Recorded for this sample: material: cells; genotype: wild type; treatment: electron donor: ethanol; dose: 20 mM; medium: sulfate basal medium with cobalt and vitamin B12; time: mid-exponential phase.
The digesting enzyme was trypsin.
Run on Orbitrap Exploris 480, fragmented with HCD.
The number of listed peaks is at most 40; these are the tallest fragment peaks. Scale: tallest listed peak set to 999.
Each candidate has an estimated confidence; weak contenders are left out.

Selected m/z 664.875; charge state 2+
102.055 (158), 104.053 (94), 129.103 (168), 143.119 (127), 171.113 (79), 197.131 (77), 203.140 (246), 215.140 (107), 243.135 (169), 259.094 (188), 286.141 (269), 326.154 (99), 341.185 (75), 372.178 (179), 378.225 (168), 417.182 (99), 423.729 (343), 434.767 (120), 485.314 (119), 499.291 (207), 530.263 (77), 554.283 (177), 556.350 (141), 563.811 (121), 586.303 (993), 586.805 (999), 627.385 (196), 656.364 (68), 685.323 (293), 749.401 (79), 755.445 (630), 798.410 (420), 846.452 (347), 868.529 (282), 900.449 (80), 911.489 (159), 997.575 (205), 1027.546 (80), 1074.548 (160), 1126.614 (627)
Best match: VGKVTAAQIEEIA (secure)
Molecular formula: C58H101N15O20
Calculated mass: 1327.7347 Da
Matched intensity: 39%
Cleavages seen: 7 of 12
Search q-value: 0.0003
Annotation:
m/z 203.140: y2+
m/z 485.314: b5+
m/z 556.350: b6+
m/z 627.385: b7+
m/z 755.445: b8+
m/z 378.225: b8++
m/z 868.529: b9+
m/z 434.767: b9++
m/z 997.575: b10+
m/z 499.291: b10++
m/z 1126.614: b11+
m/z 563.811: b11++
m/z 129.103: a2+
m/z 656.364: precursor-NH3++
m/z 372.178: int IEE
m/z 102.055: E immonium